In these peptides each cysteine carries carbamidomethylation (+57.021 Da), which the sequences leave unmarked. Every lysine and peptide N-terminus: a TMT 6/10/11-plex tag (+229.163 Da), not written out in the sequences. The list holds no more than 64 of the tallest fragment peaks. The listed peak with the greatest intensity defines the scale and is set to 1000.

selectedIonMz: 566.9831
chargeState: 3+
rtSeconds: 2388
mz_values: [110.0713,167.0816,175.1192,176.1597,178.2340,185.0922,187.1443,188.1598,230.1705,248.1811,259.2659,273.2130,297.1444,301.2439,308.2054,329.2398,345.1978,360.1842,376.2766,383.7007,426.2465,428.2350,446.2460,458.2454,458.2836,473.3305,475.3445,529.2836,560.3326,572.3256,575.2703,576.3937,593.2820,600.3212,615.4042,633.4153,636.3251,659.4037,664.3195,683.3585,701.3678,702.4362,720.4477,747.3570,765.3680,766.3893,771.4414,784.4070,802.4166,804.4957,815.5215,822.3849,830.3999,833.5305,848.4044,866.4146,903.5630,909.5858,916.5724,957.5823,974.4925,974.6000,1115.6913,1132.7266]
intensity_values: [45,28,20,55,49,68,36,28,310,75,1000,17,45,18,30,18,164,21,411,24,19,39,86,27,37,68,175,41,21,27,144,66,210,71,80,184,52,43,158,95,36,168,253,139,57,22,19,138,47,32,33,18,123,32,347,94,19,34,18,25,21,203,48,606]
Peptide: N[Deamidated]TM[Oxidation]ATTLSGTVK (near certain, 99%)
Precursor mass error: -0.0 ppm; Intensity explained: 52%; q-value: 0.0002; Protein: Oligopeptidase PepF (pepF, O31605); Order not shown by the fragments: none
Ion assignments: whole tag = 230.1705 | y4-H2O(2+) = 308.2054 | b1 = 345.1978 | y1 = 376.2766 | b2-H2O = 428.2350 | b2 = 446.2460 | y2 = 475.3445 | b3-CH4SO = 529.2836 | b3-H2O = 575.2703 | y3 = 576.3937 | b3 = 593.2820 | b4-CH4SO = 600.3212 | y4-H2O = 615.4042 | y4 = 633.4153 | a4 = 636.3251 | b4 = 664.3195 | b5-CH4SO = 701.3678 | y5-H2O = 702.4362 | y5 = 720.4477 | b5-H2O = 747.3570 | b5 = 765.3680 | b6-CH4SO = 802.4166 | y6-H2O = 815.5215 | y6 = 833.5305 | b6-H2O = 848.4044 | b6 = 866.4146 | y7-H2O = 916.5724

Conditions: The sample was sourced from Bacillus subtilis PY79. Conditions of this sample: strain: PY79; material: mature spores; extract: high pH reversed-phase peptide fraction; fraction: 4. Digestion: trypsin. Mass spectrometer: Orbitrap Fusion.